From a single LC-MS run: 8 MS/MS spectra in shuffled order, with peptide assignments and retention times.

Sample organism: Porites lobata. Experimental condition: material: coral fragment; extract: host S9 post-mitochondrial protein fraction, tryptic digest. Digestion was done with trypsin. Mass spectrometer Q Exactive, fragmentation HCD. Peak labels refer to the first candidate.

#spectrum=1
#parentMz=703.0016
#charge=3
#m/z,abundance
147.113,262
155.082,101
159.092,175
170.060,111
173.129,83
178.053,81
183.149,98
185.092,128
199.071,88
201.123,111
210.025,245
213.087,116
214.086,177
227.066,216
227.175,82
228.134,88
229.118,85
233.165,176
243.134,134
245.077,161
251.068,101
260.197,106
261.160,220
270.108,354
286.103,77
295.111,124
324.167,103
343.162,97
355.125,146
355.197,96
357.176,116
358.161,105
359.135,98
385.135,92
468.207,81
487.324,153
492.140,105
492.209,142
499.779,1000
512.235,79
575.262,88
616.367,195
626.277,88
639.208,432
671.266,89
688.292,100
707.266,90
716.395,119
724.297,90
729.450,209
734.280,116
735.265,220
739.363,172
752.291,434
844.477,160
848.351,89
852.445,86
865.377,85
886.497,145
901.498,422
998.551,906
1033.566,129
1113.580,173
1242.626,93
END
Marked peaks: 147.113 (y1), 260.197 (y2), 487.324 (y4), 616.367 (y5), 729.450 (y6), 844.477 (y7), 901.498 (y8), 998.551 (y9), 499.779 (y9^2), 1113.580 (y10), 1242.626 (y11), 295.111 (b2), 639.208 (b5), 752.291 (b6), 865.377 (b7), 688.292 (b6-64), 734.280 (b6-18), 735.265 (b6-17), 848.351 (b7-17), 724.297 (a6), 155.082 (int. PG), 185.092 (int. DP-28), 201.123 (int. DL-28), 213.087 (int. DP), 227.066 (int. ED-18), 227.175 (int. LI), 228.134 (int. NL), 229.118 (int. DL), 243.134 (int. IE), 245.077 (int. ED), 270.108 (int. DPG), 343.162 (int. NDL), 357.176 (int. IEN), 358.161 (int. IED), 385.135 (int. DPGD), 492.140 (int. M(ox)DND), 512.235 (int. PGDIE), 626.277 (int. PGDIEN)
Proposed peptides:
1) FM(ox)DNDLIEDPGDIENLIK (confidence 99%)
Elution time: 79.6 minutes

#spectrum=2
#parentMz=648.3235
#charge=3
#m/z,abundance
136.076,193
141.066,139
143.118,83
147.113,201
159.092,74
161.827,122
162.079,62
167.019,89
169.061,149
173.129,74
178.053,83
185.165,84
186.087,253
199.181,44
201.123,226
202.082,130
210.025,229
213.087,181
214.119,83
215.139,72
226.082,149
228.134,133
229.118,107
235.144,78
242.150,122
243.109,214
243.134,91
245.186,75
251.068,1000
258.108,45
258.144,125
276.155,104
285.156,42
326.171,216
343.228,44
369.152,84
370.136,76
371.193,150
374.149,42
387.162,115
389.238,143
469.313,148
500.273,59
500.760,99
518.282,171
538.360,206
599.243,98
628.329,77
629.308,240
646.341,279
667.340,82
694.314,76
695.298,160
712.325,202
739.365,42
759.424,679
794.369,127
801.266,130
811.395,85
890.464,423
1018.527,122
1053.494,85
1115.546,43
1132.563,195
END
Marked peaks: 147.113 (y1), 276.155 (y2), 389.238 (y3), 518.282 (y4), 646.341 (y5), 759.424 (y6), 890.464 (y7), 1018.527 (y8), 1132.563 (y9), 186.087 (b2), 387.162 (b4), 599.243 (b6), 712.325 (b7), 811.395 (b8), 1053.494 (b10), 258.144 (y2-18), 500.273 (y4-18), 628.329 (y5-18), 629.308 (y5-17), 500.760 (y8-18^2), 1115.546 (y9-17), 169.061 (b2-17), 369.152 (b4-18), 370.136 (b4-17), 694.314 (b7-18), 695.298 (b7-17), 794.369 (b8-17), 201.123 (int. DL-28), 202.082 (int. NS), 213.087 (int. PD), 214.119 (int. VN), 215.139 (int. EL-28), 229.118 (int. DL), 242.150 (int. LQ), 243.109 (int. NQ), 243.134 (int. EL), 258.108 (int. QE), 326.171 (int. PDL), 371.193 (int. LQE), 374.149 (int. NQM), 667.340 (int. PDLVNQ)
Proposed peptides:
1) ANSNPDLVNQMLQELEK (confidence 99%)
Elution time: 85.4 minutes

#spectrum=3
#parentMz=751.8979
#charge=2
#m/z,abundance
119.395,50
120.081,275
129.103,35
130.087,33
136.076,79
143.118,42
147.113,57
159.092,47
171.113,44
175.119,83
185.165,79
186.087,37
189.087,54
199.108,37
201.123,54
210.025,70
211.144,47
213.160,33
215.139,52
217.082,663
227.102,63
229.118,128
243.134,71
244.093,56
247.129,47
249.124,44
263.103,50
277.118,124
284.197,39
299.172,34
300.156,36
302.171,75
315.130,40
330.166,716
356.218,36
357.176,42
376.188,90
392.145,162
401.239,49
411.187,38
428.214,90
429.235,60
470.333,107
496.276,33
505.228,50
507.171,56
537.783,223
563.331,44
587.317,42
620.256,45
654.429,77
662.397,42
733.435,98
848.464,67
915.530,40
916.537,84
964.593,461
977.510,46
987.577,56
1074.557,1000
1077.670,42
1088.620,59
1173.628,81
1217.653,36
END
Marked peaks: 175.119 (y1), 563.331 (y4), 662.397 (y5), 733.435 (y6), 848.464 (y7), 977.510 (y8), 1074.557 (y9), 537.783 (y9^2), 1173.628 (y10), 587.317 (y10^2), 217.082 (b2), 330.166 (b3), 429.235 (b4), 189.087 (a2), 302.171 (a3), 401.239 (a4), 143.118 (int. AV-28), 171.113 (int. AV), 185.165 (int. IV-28), 199.108 (int. PE-28), 213.160 (int. IV), 215.139 (int. EI-28), 227.102 (int. PE), 243.134 (int. EI), 299.172 (int. AVQ), 120.081 (F immonium)
Proposed peptides:
1) SEIVPEDAVQFIR (confidence 99%)
Elution time: 69.1 minutes

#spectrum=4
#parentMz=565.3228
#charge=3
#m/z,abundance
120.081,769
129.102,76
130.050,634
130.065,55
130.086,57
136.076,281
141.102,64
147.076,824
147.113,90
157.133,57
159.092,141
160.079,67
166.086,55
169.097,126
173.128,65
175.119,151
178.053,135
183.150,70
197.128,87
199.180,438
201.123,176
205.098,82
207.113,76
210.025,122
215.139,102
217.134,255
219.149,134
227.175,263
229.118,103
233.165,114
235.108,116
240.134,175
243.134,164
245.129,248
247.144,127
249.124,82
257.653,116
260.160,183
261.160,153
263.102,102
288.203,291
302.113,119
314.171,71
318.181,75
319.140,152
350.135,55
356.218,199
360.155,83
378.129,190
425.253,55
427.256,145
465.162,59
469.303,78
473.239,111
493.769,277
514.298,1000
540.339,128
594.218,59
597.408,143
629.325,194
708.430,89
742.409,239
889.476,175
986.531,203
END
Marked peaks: 175.119 (y1), 288.203 (y2), 514.298 (y4), 257.653 (y4^2), 629.325 (y5), 742.409 (y6), 889.476 (y7), 986.531 (y8), 493.769 (y8^2), 227.175 (b2), 356.218 (b3), 469.303 (b4), 540.339 (b5), 708.430 (b7), 199.180 (a2), 141.102 (int. AP-28), 169.097 (int. AP), 201.123 (int. LD-28), 215.139 (int. IE-28), 217.134 (int. PF-28), 229.118 (int. LD), 233.165 (int. FL-28), 240.134 (int. APA), 243.134 (int. IE), 245.129 (int. PF), 261.160 (int. FL), 314.171 (int. EIA), 427.256 (int. IEIA), 473.239 (int. PFLD), 120.081 (F immonium)
Proposed peptides:
1) IIEIAPAPFLDPEIR (confidence 99%)
Elution time: 81.1 minutes

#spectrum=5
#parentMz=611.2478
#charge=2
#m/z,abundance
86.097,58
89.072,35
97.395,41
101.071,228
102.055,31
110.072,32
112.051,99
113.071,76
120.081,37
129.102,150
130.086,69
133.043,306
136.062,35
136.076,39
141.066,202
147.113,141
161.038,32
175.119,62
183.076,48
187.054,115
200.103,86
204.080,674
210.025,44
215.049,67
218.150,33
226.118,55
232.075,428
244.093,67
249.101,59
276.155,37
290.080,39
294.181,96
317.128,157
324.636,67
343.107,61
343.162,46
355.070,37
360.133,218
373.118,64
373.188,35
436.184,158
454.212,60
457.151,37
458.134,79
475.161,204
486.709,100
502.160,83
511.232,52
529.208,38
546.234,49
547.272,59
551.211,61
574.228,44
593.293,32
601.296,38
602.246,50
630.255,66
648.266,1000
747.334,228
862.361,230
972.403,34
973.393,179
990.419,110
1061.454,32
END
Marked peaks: 147.113 (y1), 276.155 (y2), 436.184 (y3), 551.211 (y4), 648.266 (y5), 324.636 (y5^2), 747.334 (y6), 862.361 (y7), 990.419 (y8), 1061.454 (y9), 232.075 (b2), 360.133 (b3), 475.161 (b4), 574.228 (b5), 129.102 (y1-18), 130.086 (y1-17), 630.255 (y5-18), 972.403 (y8-18), 973.393 (y8-17), 486.709 (y8-18^2), 343.107 (b3-17), 457.151 (b4-18), 458.134 (b4-17), 133.043 (a1), 204.080 (a2), 546.234 (a5), 602.246 (prec-18^2), 200.103 (int. AQ), 244.093 (int. QD), 290.080 (int. C(cam)E), 343.162 (int. QDV), 373.118 (int. PDC(cam)), 502.160 (int. PDC(cam)E), 101.071 (Q immonium), 102.055 (E immonium)
Proposed peptides:
1) C(cam)AQDVPDC(cam)EK (confidence 99%)
Elution time: 21.1 minutes

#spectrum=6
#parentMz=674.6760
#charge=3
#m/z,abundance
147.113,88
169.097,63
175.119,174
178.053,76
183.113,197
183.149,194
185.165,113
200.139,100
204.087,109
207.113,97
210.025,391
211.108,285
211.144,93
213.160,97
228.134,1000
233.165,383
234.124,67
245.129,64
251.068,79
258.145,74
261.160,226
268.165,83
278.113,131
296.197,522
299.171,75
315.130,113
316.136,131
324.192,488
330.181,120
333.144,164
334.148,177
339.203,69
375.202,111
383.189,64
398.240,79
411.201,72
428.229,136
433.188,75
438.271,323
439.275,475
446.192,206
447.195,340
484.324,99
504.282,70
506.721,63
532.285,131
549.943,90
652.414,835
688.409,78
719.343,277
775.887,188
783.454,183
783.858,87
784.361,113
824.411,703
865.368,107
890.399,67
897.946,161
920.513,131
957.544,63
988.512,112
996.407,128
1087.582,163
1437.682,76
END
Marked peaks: 175.119 (y1), 484.324 (y4), 652.414 (y6), 783.454 (y7), 920.513 (y8), 1437.682 (y13), 719.343 (y13^2), 775.887 (y14^2), 824.411 (y15^2), 549.943 (y15^3), 897.946 (y16^2), 228.134 (b2), 375.202 (b3), 211.108 (b2-17), 200.139 (a2), 268.165 (int. PIG), 383.189 (int. PIGD)
Proposed peptides:
1) LNFPIGDESEHMPAPVIR (confidence 99%)
Elution time: 68.6 minutes

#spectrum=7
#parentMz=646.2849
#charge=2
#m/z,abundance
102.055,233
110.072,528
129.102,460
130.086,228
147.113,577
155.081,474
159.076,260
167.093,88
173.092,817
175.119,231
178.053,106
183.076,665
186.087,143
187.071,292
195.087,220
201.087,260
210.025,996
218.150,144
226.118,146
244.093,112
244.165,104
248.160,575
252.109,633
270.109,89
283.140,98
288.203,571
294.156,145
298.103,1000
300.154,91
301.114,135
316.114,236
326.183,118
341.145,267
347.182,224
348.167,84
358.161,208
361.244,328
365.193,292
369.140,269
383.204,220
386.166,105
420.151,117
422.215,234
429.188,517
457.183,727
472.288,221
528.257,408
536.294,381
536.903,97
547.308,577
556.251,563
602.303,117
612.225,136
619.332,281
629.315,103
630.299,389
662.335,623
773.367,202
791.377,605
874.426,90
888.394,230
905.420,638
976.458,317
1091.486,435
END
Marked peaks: 147.113 (y1), 248.160 (y2), 361.244 (y3), 547.308 (y5), 662.335 (y6), 791.377 (y7), 905.420 (y8), 976.458 (y9), 1091.486 (y10), 201.087 (b2), 316.114 (b3), 129.102 (y1-18), 130.086 (y1-17), 773.367 (y7-18), 888.394 (y8-17), 183.076 (b2-18), 298.103 (b3-18), 369.140 (b4-18), 612.225 (b6-18), 102.055 (a1), 173.092 (a2), 159.076 (int. AD-28), 186.087 (int. AN), 187.071 (int. AD), 244.093 (int. NE), 300.154 (int. GEL), 301.114 (int. DAN)
Proposed peptides:
1) EADANEDGELTK (confidence 99%)
Elution time: 24.3 minutes

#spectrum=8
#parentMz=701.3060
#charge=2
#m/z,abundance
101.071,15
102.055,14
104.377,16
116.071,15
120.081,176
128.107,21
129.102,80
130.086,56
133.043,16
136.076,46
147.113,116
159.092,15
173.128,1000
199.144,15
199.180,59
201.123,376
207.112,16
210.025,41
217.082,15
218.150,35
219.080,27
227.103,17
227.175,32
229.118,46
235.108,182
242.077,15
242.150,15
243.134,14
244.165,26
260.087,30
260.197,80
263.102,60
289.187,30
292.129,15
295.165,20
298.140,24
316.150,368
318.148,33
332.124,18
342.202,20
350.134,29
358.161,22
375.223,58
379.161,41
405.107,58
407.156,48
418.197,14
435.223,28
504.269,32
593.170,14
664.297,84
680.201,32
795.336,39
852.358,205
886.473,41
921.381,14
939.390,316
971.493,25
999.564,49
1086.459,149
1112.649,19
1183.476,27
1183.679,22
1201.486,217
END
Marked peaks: 147.113 (y1), 260.197 (y2), 375.223 (y3), 504.269 (y4), 664.297 (y5), 795.336 (y6), 852.358 (y7), 939.390 (y8), 1086.459 (y9), 1201.486 (y10), 201.123 (b2), 316.150 (b3), 129.102 (y1-18), 130.086 (y1-17), 921.381 (y8-18), 1183.476 (y10-18), 298.140 (b3-18), 173.128 (a2), 207.112 (int. FS-28), 229.118 (int. LD), 235.108 (int. FS), 263.102 (int. DF), 292.129 (int. FSG), 332.124 (int. DFS-18), 350.134 (int. DFS), 358.161 (int. EDL), 405.107 (int. C(cam)ED), 407.156 (int. DFSG), 102.055 (E immonium), 120.081 (F immonium), 133.043 (C(cam) immonium)
Proposed peptides:
1) SLDFSGMC(cam)EDLK (confidence 99%)
Elution time: 61.8 minutes